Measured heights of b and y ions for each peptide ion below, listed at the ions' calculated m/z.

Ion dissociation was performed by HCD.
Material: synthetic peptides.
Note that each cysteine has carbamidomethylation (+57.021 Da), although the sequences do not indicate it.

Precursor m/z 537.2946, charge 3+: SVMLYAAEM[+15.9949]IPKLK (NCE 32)
147.113: 0.229 (y1)
187.108: 0.886 (b2)
260.197: 0.171 (y2)
318.148: 0.314 (b3)
373.236: 0.029 (y6++)
388.292: 0.057 (y3)
431.232: 0.086 (b4)
437.757: 0.057 (y7++)
473.276: 0.286 (y8++)
485.345: 0.971 (y4)
508.794: 0.428 (y9++)
590.326: 1.000 (y10++)
598.429: 0.200 (y5)
646.868: 0.428 (y11++)
712.388: 0.428 (y12++)
745.464: 0.229 (y6)
874.507: 0.343 (y7)
945.544: 0.686 (y8)
1016.581: 0.657 (y9)
1179.644: 0.343 (y10)

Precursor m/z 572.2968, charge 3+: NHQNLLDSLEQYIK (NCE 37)
147.113: 0.190 (y1)
247.609: 0.040 (b4++)
252.109: 0.370 (b2)
260.197: 0.130 (y2)
304.151: 0.070 (b5++)
380.168: 0.240 (b3)
423.260: 0.180 (y3)
461.723: 0.010 (b8++)
494.211: 1.000 (b4)
551.319: 0.140 (y4)
607.295: 0.770 (b5)
680.361: 0.330 (y5)
720.379: 0.080 (b6)
793.445: 0.090 (y6)
835.406: 0.060 (b7)
880.477: 0.140 (y7)
922.438: 0.040 (b8)
995.504: 0.260 (y8)
1108.589: 0.030 (y9)

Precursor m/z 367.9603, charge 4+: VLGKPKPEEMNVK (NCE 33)
147.113: 0.740 (y1)
213.160: 0.170 (b2)
246.181: 0.270 (y2)
360.224: 0.310 (y3)
423.705: 0.130 (y7++)
457.255: 0.060 (y12+++)
487.752: 0.120 (y8++)
491.265: 0.240 (y4)
536.279: 0.220 (y9++)
620.307: 0.190 (y5)
628.837: 0.090 (y11++)
749.350: 0.090 (y6)
846.403: 1.000 (y7)
1071.550: 0.100 (y9)

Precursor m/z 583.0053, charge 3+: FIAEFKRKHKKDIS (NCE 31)
106.050: 0.020 (y1)
219.134: 0.010 (y2)
261.160: 0.120 (b2)
332.197: 0.020 (b3)
462.256: 0.030 (y4)
570.354: 0.020 (y9++)
590.351: 0.030 (y5)
643.888: 0.080 (y10++)
707.427: 0.010 (b11++)
708.410: 0.090 (y11++)
727.410: 0.020 (y6)
743.928: 1.000 (y12++)
764.941: 0.030 (b12++)
800.470: 0.110 (y13++)
821.483: 0.020 (b13++)

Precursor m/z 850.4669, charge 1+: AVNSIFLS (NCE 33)
171.113: 0.317 (b2)
285.156: 0.524 (b3)
372.188: 1.000 (b4)
485.272: 0.175 (b5)
632.340: 0.095 (b6)

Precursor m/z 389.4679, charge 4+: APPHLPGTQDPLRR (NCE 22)
169.097: 0.080 (b2)
175.119: 0.020 (y1)
258.650: 0.040 (b5++)
271.182: 0.280 (y4++)
347.193: 0.270 (y9+++)
384.888: 0.020 (y10+++)
403.209: 0.120 (b4)
430.574: 0.110 (y11+++)
443.249: 0.010 (y7++)
462.925: 1.000 (y12+++)
471.759: 0.080 (y8++)
495.276: 0.510 (y13+++)
507.754: 0.020 (b10++)
516.293: 0.050 (b5)
520.286: 0.660 (y9++)
541.357: 0.040 (y4)
576.828: 0.190 (y10++)
645.357: 0.050 (y11++)
693.884: 0.020 (y12++)